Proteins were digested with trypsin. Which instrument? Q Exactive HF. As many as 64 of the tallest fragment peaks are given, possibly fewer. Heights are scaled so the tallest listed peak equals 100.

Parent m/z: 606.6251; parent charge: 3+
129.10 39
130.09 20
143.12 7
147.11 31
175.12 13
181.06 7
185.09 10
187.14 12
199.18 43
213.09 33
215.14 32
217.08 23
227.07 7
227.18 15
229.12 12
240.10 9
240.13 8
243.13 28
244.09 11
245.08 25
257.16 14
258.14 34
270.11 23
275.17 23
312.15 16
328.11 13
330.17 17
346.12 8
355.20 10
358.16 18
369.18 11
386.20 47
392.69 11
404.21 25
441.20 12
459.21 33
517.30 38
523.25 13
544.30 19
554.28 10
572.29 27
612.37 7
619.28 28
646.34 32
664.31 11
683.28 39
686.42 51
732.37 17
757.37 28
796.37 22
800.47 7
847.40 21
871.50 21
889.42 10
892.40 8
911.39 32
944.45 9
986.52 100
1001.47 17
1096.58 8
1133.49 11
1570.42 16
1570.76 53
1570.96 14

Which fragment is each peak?
y1 147.11
y2 275.17
y3 404.21
y4 517.30
y5 646.34
y7 889.42
y9 1133.49
b2 243.13
b3 358.16
b4 459.21
b5 572.29
y1-H2O 129.10
y1-NH3 130.09
y2-H2O 257.16
y2-NH3 258.14
y3-H2O 386.20
y6-NH3 757.37
b4-H2O 441.20
b5-H2O 554.28
a2 215.14
a3 330.17
a5 544.30
internal EDT-H2O 328.11
internal EDT 346.12

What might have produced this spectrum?
LEDTLLDEDQEIEQK
Confidence: very high
Other candidates: none close
Probably co-isolated: IIDANPLTSIR (2+), giving y1 175.12, b2 227.18, y6 686.42, y7 800.47, y8 871.50, y9 986.52